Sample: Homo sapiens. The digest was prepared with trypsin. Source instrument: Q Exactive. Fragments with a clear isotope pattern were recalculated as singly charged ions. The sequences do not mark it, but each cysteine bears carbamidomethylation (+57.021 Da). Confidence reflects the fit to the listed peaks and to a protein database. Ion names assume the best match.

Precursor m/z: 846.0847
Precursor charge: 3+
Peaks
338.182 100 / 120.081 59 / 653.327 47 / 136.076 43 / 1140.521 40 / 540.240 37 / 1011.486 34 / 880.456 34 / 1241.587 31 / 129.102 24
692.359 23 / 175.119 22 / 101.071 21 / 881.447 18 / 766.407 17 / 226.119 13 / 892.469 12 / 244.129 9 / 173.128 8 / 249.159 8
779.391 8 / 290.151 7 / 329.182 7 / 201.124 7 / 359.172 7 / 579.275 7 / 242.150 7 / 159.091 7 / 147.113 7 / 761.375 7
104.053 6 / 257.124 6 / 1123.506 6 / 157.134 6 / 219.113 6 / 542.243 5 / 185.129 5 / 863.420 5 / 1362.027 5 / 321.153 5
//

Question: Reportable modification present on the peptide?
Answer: No, nothing to report.

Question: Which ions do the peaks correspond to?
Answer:
  175.12 y1+ +R
  338.18 y2+ +Y
  540.24 y4+ +SD
  653.33 y5+ +L
  766.41 y6+ +L
  880.46 y7+ +N
  1011.49 y8+ +M
  1140.52 y9+ +E
  1241.59 y10+ +T
  244.13 b2+ +DK
  579.28 b5+ +TAY
  692.36 b6+ +I
  779.39 b7+ +S
  892.47 b8+ +I
  321.15 y2-NH3+
  863.42 y7-NH3+
  1123.51 y9-NH3+
  226.12 b2-H2O+
  761.38 b7-H2O+
  173.13 internal IS-CO
  201.12 internal IS
  242.15 internal IQ
  257.12 internal QQ
  329.18 internal SIQ
  359.17 internal MNL
  101.07 immonium Q
  104.05 immonium M
  120.08 immonium F
  136.08 immonium Y

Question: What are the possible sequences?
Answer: DKTAYISIQQFTEMNLLSDYR
Probability correct: 0.99
Lower-ranked matches: none

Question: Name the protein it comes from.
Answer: Box C/D snoRNA protein 1 (ZNHIT6, Q9NWK9), residues 259 to 279.

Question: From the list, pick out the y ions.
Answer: y1, y2, y4, y5, y6, y7, y8, y9 and y10.

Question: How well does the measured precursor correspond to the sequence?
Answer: Using the theoretical m/z of 846.0845, one obtains an error of +0.3 ppm.

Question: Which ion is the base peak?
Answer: mz=338.182; ion=y2+; description=the last 2 residues (YR), charge 1+